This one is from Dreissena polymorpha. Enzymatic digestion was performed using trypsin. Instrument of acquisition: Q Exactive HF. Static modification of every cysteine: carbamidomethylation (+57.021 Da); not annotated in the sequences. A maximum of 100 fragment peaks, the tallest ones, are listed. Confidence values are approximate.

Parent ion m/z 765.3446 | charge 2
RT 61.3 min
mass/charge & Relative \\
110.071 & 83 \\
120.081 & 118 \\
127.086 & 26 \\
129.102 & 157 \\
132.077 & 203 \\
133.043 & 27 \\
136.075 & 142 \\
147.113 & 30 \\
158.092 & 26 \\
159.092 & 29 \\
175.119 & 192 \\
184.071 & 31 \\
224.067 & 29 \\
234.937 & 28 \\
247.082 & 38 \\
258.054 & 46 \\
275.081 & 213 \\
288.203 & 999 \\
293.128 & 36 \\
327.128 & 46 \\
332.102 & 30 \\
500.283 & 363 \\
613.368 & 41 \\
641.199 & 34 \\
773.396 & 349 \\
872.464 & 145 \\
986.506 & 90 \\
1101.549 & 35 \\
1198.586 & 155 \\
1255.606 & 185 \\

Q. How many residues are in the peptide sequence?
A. It has 13 residues.

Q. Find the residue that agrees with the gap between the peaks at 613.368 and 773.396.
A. Subtraction gives 160.028, which matches the residue mass of cysteine (C) with carbamidomethylation (160.031).

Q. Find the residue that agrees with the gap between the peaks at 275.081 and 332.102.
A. Spacing 57.021 -> glycine (G), residue mass 57.021.

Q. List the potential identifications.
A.
#1 NCGPDNVCIPDLR (99%)

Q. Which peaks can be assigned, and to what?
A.
  175.119 y1
  288.203 y2
  500.283 y4
  613.368 y5
  773.396 y6
  872.464 y7
  986.506 y8
  1198.586 y10
  1255.606 y11
  275.081 b2
  332.102 b3
  158.092 y1-NH3
  258.054 b2-NH3
  641.199 b6-NH3
  327.128 internal PDN
  133.043 C(cam) immonium

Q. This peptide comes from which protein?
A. Integrin alpha-2 domain-containing protein (DPMN_194591, A0A9D3Y583), residues 3 to 15.

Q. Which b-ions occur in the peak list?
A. b2 and b3.

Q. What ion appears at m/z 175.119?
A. Peak at m/z 175.119, assigned y1: the last residue (R), charge 1+.

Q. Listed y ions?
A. y1, y2, y4, y5, y6, y7, y8, y10 and y11.